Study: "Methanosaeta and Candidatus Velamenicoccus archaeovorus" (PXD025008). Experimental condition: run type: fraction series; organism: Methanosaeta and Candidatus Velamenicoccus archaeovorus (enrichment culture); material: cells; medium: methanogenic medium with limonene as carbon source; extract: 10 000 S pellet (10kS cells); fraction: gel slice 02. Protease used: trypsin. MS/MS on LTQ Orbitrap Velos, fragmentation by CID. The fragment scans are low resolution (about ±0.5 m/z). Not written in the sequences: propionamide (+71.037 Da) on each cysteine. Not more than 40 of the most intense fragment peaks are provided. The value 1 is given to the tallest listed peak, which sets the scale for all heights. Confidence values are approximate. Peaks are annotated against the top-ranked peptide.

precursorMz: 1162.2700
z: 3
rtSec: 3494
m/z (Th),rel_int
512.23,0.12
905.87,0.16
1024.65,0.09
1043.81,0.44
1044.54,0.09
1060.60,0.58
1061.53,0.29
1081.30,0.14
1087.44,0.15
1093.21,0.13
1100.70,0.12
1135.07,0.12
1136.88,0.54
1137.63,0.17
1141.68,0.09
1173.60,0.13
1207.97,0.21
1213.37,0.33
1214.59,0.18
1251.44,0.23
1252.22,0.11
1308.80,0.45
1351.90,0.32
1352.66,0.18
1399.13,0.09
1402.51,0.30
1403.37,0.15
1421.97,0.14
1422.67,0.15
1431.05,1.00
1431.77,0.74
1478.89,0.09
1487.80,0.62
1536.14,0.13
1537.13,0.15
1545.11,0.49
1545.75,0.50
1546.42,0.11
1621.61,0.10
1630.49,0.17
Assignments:
1060.60 → y12
1173.60 → y13
905.87 → y19++
1043.81 → y21++
1093.21 → y22++
1136.88 → y23++
1207.97 → y25++
1251.44 → y26++
1351.90 → y28++
1402.51 → y29++
1431.05 → y30++
1545.11 → y32++
512.23 → b5
1213.37 → b24++
1061.53 → y12 M+1
Peptide: IIGIDLGTSNSAASVM(+15.99)EGNRPVIIPSAEGTTVGGGK [0.90]
Chemical formula: C147H250N42O53S | Theoretical neutral mass: 3483.7879 Da | Error: +0.1 ppm | Matched intensity: 51% | Backbone bonds with an ion: 13 of 35 | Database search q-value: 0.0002 | Precursor neutral mass: 3483.788 Da